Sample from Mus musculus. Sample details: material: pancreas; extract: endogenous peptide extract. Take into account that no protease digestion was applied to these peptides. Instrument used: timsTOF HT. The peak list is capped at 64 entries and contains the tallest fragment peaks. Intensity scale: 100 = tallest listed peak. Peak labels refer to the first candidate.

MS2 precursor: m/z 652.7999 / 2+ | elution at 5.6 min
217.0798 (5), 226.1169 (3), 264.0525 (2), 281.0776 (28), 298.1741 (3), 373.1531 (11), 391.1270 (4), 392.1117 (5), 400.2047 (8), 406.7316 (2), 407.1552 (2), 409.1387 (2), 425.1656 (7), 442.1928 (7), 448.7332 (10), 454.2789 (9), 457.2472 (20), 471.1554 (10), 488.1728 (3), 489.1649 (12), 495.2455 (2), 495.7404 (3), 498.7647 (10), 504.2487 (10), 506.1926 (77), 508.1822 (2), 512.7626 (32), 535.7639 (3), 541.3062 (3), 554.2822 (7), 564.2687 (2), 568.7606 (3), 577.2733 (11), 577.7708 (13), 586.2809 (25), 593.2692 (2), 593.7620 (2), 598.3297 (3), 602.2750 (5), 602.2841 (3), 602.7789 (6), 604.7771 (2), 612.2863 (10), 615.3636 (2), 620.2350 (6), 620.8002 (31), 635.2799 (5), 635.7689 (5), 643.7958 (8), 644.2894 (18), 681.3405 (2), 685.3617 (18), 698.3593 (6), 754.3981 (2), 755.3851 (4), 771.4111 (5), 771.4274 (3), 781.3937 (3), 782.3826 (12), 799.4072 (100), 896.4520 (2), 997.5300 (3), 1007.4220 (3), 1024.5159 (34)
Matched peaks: 281.08 -> y2 | 409.14 -> y3 | 506.19 -> y4 | 620.24 -> y5 | 1007.42 -> y9 | 602.28 -> y11^2+ | 298.17 -> b3 | 454.28 -> b4 | 541.31 -> b5 | 598.33 -> b6 | 685.36 -> b7 | 799.41 -> b8 | 400.20 -> b8^2+ | 896.45 -> b9 | 448.73 -> b9^2+ | 1024.52 -> b10 | 512.76 -> b10^2+ | 586.28 -> b11^2+ | 217.08 -> y2-64 | 391.13 -> y3-18 | 392.11 -> y3-17 | 442.19 -> y4-64 | 489.16 -> y4-17 | 593.27 -> y11-18^2+ | 593.76 -> y11-17^2+ | 781.39 -> b8-18 | 782.38 -> b8-17 | 504.25 -> b10-17^2+ | 577.27 -> b11-18^2+ | 577.77 -> b11-17^2+ | 771.41 -> a8 | 620.80 -> prec-64^2+ | 643.80 -> prec-18^2+ | 644.29 -> prec-17^2+ | 226.12 -> int(PQ) | 373.15 -> int(PQM[+15.9949]) | 602.78 -> y11^2+ isotope
First choice: TPVRSGSNPQM[+15.9949]D
Reliability: secure
Mods: oxidation on M11
Formula: C51H85N17O21S
Theoretical neutral mass: 1303.5827 Da
Explained intensity: 81%
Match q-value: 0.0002
Protein match: Islet amyloid polypeptide (Iapp, P12968)
Location: 24-35
Species: Mus musculus
Neutral mass: 1303.585 Da